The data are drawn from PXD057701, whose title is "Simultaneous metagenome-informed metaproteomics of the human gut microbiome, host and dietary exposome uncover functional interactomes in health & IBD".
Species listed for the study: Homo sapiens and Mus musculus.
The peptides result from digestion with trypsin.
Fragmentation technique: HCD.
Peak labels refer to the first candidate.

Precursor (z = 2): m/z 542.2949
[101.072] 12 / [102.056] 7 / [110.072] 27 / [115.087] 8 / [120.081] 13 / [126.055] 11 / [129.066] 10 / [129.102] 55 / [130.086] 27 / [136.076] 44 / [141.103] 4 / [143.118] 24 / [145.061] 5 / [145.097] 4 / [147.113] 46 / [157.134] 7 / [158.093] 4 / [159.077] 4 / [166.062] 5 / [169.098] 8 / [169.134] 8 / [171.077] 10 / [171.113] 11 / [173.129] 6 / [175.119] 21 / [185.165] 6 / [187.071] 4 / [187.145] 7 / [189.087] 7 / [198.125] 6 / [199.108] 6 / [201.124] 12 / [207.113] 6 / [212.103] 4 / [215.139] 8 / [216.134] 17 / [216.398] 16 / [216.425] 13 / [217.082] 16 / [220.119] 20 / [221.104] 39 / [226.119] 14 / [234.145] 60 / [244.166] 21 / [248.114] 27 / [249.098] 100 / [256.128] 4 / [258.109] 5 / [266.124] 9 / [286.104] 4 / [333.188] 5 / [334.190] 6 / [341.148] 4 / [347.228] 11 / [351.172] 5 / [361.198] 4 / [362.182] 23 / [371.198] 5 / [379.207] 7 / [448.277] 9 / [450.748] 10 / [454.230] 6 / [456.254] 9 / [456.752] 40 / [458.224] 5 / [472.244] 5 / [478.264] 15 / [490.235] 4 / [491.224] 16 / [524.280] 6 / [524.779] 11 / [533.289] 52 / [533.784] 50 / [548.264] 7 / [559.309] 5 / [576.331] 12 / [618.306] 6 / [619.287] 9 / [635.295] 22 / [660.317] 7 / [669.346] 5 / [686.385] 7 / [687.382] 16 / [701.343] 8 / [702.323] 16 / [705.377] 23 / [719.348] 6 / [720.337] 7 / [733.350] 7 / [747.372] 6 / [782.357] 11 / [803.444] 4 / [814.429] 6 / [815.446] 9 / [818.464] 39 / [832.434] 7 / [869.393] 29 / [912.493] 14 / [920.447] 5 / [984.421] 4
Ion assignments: 147.113 -> y1, 234.145 -> y2, 347.228 -> y3, 448.277 -> y4, 576.331 -> y5, 705.377 -> y6, 818.464 -> y7, 478.264 -> y8²⁺, 266.124 -> b2, 379.207 -> b3, 129.102 -> y1-H2O, 130.086 -> y1-NH3, 216.134 -> y2-H2O, 559.309 -> y5-NH3, 248.114 -> b2-H2O, 249.098 -> b2-NH3, 361.198 -> b3-H2O, 362.182 -> b3-NH3, 490.235 -> b4-H2O, 491.224 -> b4-NH3, 619.287 -> b5-NH3, 719.348 -> b6-H2O, 720.337 -> b6-NH3, 832.434 -> b7-H2O, 920.447 -> b8-NH3, 101.072 -> a1, 533.289 -> precursor-H2O²⁺, 533.784 -> precursor-NH3²⁺, 173.129 -> internal LS-CO, 187.145 -> internal TL-CO, 201.124 -> internal LS, 215.139 -> internal TL, 258.109 -> internal EQ, 102.056 -> immonium E, 110.072 -> immonium H
Peptide: QHLEQTLSK
Probability correct: 99%
Mods: none
Chemical formula: C46H78N14O16
Calculated monoisotopic mass: 1082.5720 Da
Intensity explained: 51%
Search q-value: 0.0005
Specificity: one end was not made by the enzyme